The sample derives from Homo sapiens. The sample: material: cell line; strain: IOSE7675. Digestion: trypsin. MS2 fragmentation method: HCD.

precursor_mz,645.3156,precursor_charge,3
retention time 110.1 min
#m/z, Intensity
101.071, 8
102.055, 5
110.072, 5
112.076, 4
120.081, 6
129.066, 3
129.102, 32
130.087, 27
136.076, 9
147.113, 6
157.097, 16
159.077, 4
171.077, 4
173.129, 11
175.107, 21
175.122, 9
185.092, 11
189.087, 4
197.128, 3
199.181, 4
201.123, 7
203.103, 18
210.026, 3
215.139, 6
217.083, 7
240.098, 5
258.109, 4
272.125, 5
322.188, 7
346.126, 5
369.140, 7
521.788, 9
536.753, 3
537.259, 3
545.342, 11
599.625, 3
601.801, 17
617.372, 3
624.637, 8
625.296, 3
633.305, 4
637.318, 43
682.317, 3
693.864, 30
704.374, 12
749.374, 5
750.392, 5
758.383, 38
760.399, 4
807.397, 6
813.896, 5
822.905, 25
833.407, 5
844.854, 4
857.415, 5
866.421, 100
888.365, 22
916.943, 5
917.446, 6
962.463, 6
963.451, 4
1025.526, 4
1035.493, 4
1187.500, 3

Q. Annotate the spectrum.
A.
  175.122 y(1) +R
  545.342 y(5)
  521.788 y(9) 2+
  601.801 y(10) 2+ +C[+57.0215]
  637.318 y(11) 2+ +A
  693.864 y(12) 2+ +L
  758.383 y(13) 2+ +E
  822.905 y(14) 2+ +E
  866.421 y(15) 2+ +S
  916.943 y(16) 2+ +T
  203.103 b(2) +TT
  749.374 y(13)-H2O 2+
  813.896 y(14)-H2O 2+
  857.415 y(15)-H2O 2+
  185.092 b(2)-H2O
  272.125 b(3)-H2O
  175.107 a(2)
  171.077 TS-H2O internal
  173.129 LS-CO internal
  189.087 TS internal
  201.123 LS internal
  217.083 SE internal
  346.126 SEE internal
  102.055 E immonium
  917.446 y(16) 2+ isotope

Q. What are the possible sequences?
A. TTSEELAC[+57.0215]PREDLSVAR
Confidence in the match: almost certain

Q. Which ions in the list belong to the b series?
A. b2.